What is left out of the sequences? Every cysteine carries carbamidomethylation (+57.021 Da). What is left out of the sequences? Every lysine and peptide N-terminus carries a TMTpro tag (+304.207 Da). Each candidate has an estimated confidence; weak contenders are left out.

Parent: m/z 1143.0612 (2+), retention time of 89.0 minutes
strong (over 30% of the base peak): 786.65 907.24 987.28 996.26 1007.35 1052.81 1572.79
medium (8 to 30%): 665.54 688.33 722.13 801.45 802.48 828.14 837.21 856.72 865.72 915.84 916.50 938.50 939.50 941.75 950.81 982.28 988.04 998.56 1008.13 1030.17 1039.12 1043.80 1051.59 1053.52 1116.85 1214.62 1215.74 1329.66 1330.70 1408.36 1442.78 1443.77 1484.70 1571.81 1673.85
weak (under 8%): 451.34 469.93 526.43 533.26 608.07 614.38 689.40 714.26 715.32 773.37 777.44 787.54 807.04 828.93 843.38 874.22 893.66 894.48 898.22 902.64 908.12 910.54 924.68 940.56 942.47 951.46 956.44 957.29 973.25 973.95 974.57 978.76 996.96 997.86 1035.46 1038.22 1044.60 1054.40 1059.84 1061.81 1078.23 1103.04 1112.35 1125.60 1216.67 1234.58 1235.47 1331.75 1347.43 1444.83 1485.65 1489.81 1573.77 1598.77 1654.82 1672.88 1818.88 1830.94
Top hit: YGYIHLYDLETGTCIY, probability 0.99
Mods: only the fixed ones; Formula: C100[13C]7H154N20[15N]2O31S; Mass error: +1.4 ppm; Cleavages seen: 13 of 15; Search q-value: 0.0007; Protein: Clathrin heavy chain 1 (CLTC, Q00610); Taxon: Homo sapiens; Observed mass: 2284.108 Da
Fragment assignments: 1052.81: b15++, 996.26: b14++, 786.65: b10++, 1053.52: y9-H2O, 1571.81: b10, 1051.59: b6, 837.21: b11++, 801.45: b4, 938.50: b5, 1329.66: b8, 1214.62: b7, 865.72: b12++, 1442.78: b9, 1215.74: b7 M+1, 688.33: b3, 802.48: b4 M+1, 939.50: b5 M+1, 1484.70: y12, 722.13: b9++, 1485.65: y12 M+1, 714.26: y6, 956.44: y8, 1654.82: b11-H2O, 843.38: y7, 910.54: a5, 1672.88: b11, 1234.58: y10, 715.32: y6 M+1, 957.29: y8 M+1, 1235.47: y10 M+1, 1830.94: b13, 1054.40: y9-H2O M+1, 689.40: b3 M+1, 773.37: a4

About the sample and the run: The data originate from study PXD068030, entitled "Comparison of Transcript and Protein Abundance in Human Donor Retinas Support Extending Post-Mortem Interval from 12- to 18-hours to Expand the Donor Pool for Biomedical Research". Sample origin: Homo sapiens. Proteolytic enzyme: trypsin. Measured on Orbitrap Eclipse (CID). Fragment m/z values are accurate only to about 0.5.